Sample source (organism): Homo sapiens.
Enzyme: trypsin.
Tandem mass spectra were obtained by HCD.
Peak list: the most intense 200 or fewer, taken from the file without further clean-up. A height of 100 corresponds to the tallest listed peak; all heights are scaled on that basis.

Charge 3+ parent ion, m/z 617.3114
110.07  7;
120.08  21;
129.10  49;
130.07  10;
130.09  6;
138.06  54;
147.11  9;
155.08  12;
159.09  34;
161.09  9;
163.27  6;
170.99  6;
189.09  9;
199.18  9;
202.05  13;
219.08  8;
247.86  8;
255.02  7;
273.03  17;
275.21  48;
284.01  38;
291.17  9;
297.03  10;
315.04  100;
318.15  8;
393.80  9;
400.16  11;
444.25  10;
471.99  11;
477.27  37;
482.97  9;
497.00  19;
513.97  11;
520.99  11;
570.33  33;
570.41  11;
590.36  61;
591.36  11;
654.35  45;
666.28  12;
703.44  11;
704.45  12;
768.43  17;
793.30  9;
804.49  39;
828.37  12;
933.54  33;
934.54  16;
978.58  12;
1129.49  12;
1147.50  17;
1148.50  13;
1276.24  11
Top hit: AM(ox)DFHWIETILSDKK
Confidence: 99%
Not ruled out: n/a
Theoretical neutral mass: 1848.9080 Da; Error: +2.3 ppm; Matched intensity: 45%; Cleavages seen: 8 of 14; From protein: CMP-N-acetylneuraminate-beta-galactosamide-alpha-2,3-sialyltransferase 4 (ST3GAL4, Q11206); Location: 194-208; Organism: Homo sapiens; Measured neutral mass: 1848.912 Da; Order not shown by the fragments: A1-M2, D3-I7, S12-D13
Fragment matches: y1 = 147.11; y2 = 275.21; y4 = 477.27; y5 = 590.36; y6 = 703.44; y7 = 804.49; y8 = 933.54; b2 = 219.08; b9 = 1147.50; y1-18 = 129.10; y1-17 = 130.09; b2-64 = 155.08; b9-18 = 1129.49; DFH internal = 400.16; LSDK internal = 444.25; imm H = 110.07; imm F = 120.08; imm W = 159.09; y5 iso1 = 591.36; y8 iso1 = 934.54; b9 iso1 = 1148.50